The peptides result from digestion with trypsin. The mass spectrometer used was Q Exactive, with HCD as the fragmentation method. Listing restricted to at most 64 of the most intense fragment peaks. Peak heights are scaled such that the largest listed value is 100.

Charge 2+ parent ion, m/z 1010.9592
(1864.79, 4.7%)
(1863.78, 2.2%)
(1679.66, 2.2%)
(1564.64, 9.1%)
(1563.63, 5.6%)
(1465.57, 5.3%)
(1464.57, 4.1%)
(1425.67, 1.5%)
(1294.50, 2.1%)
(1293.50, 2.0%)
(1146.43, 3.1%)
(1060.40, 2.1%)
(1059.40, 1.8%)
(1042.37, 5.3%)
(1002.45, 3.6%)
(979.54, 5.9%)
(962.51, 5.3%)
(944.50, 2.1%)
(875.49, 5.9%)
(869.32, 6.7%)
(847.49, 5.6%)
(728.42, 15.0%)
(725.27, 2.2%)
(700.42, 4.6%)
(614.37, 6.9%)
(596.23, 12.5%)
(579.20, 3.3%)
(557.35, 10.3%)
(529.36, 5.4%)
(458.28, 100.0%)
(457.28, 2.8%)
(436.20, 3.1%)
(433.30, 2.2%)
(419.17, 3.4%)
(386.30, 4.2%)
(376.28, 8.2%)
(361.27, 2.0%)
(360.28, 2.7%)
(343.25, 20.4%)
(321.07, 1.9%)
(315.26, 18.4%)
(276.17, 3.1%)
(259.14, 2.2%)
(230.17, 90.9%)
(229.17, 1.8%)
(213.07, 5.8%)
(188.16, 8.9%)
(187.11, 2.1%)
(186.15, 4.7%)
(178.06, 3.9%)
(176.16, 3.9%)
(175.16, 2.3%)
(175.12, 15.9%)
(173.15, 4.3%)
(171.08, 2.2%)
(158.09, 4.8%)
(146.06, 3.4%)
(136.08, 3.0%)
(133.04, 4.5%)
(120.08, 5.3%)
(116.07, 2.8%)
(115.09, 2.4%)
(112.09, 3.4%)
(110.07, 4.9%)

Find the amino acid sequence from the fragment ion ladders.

The precursor has m/z 1010.9592 and charge 2+, which gives a neutral mass of 2019.904 Da.

From a start of water plus a proton (19.018), the y ions read from the C-terminal end:
y1 175.12: +156.10 = R
y2 276.17: +101.05 = T
y3 436.20: +160.03 = C(+57.02)
y4 596.23: +160.03 = C(+57.02)
y5 725.27: +129.04 = E
y7 869.32: +144.05 = a gap that could be G + S
y8 1059.40: +190.08 = W(+3.99)
y9 1146.43: +87.03 = S
y10 1293.50: +147.07 = F
y12 1464.57: +171.07 = a gap that could be G + N
y13 1563.63: +99.06 = V
How far from the last y ion to MH+? 457.28 = a gap that could be D + L/I, or E + V, after taking off the terminal +229.16

b ions in order from the N-terminus, measured from a proton (1.007):
b1 343.25: +342.24 = L/I with the terminal +229.16
b2 458.28: +115.03 = D
b3 557.35: +99.07 = V
b4 614.37: +57.02 = G
b5 728.42: +114.05 = N
b6 875.49: +147.07 = F
b7 962.51: +87.02 = S

Combined: (+229.16)-LDVGNFSW(+3.99)<gap 144.05>EC(+57.02)C(+57.02)TR. These steps give only the mass of each gap. Each L may be isoleucine.

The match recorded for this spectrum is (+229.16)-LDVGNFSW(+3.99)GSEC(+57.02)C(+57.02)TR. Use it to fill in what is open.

144.05: GS, 144.053 by calculation
Total: 2019.898 Da calculated, 2019.904 Da from the precursor.

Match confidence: 90%
Marked peaks: 112.09 [imm. R-NH3], 120.08 [imm. F], 133.04 [imm. C(cam)], 158.09 [y1-NH3], 175.12 [y1], 230.17 [tag ion], 259.14 [y2-NH3], 276.17 [y2], 315.26 [a1], 321.07 [int. C(+57.02)C(+57.02)], 343.25 [b1], 419.17 [y3-NH3], 436.20 [y3], 458.28 [b2], 529.36 [a3], 557.35 [b3], 579.20 [y4-NH3], 596.23 [y4], 614.37 [b4], 700.42 [a5], 725.27 [y5], 728.42 [b5], 847.49 [a6], 869.32 [y7], 875.49 [b6], 944.50 [b7-H2O], 962.51 [b7], 1002.45 [precursor-NH3^2], 1042.37 [y8-NH3], 1059.40 [y8], 1060.40 [y8 isotope], 1146.43 [y9], 1293.50 [y10], 1294.50 [y10 isotope], 1464.57 [y12], 1465.57 [y12 isotope], 1563.63 [y13], 1564.64 [y13 isotope]